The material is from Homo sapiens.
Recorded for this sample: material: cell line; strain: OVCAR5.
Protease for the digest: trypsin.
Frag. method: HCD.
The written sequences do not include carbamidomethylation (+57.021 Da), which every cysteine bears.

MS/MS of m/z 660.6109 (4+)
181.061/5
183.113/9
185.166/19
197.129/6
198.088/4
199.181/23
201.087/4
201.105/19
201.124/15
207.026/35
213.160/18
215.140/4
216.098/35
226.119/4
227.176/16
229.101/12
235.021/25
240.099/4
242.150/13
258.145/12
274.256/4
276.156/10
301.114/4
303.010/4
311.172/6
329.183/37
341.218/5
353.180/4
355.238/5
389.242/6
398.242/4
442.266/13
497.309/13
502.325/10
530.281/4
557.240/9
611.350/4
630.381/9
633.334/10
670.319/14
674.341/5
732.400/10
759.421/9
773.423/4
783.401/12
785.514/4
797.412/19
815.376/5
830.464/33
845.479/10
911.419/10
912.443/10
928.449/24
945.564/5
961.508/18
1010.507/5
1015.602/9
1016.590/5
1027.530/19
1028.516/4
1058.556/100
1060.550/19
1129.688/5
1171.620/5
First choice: VLQGVNGEMVLSQLLPMAEQLLEK, high
PTMs: none | Formula: C116H199N29O36S2 | Theoretical neutral mass: 2638.4074 Da | Intensity explained: 72% | Cleavages seen: 17 of 23 | Protein: HEAT repeat-containing protein 1 (HEATR1, Q9H583) | Location: 1021-1044
Peak annotations: 276.156 y2, 389.242 y3, 502.325 y4, 630.381 y5, 759.421 y6, 830.464 y7, 961.508 y8, 1058.556 y9, 1171.620 y10, 213.160 b2, 341.218 b3, 398.242 b4, 497.309 b5, 611.350 b6, 797.412 b8, 928.449 b9, 1027.530 b10, 258.145 y2-H2O, 911.419 b9-NH3, 1010.507 b10-NH3, 185.166 a2, 183.113 int(LS-H2O), 198.088 int(SQ-H2O), 199.181 int(LL-CO), 201.087 int(AE), 201.105 int(PM-CO), 201.124 int(LS), 216.098 int(SQ), 227.176 int(LL), 229.101 int(PM), 242.150 int(LQ), 301.114 int(NGE), 311.172 int(LSQ-H2O), 329.183 int(LSQ), 442.266 int(LSQL), 557.240 int(PMAEQ), 670.319 int(PMAEQL)